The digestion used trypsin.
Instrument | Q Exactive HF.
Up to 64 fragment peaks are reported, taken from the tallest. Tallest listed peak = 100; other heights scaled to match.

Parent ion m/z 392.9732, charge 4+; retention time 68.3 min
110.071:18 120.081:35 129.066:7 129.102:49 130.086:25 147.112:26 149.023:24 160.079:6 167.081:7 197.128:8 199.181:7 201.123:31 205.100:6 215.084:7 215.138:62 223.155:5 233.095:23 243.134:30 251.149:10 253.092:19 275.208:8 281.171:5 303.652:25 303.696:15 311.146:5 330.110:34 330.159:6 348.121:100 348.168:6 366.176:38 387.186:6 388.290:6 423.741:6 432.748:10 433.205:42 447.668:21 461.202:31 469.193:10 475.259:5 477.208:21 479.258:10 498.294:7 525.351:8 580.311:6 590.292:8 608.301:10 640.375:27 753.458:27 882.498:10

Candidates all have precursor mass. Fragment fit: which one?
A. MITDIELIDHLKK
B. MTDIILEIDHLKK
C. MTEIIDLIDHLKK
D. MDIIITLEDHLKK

B, namely MTDIILEIDHLKK. Matches (b and y ions) = 8 for A, 11 for B, 7 for C and 6 for D.

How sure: 0.99
Peak assignments:
- 110.071: imm H
- 129.102: y(1)-H2O
- 130.086: y(1)-NH3
- 147.112: y(1)
- 205.100: a(2)
- 215.084: b(2)-H2O
- 215.138: int(LE-CO)
- 223.155: int(HL-CO)
- 233.095: b(2)
- 243.134: int(LE)
- 251.149: int(HL)
- 253.092: int(DH)
- 275.208: y(2)
- 330.110: b(3)-H2O
- 348.121: b(3)
- 366.176: int(IDH)
- 388.290: y(3)
- 432.748: y(7)-H2O++
- 461.202: b(4)
- 479.258: int(IDHL)
- 498.294: y(8)++
- 525.351: y(4)
- 640.375: y(5)
- 753.458: y(6)
- 882.498: y(7)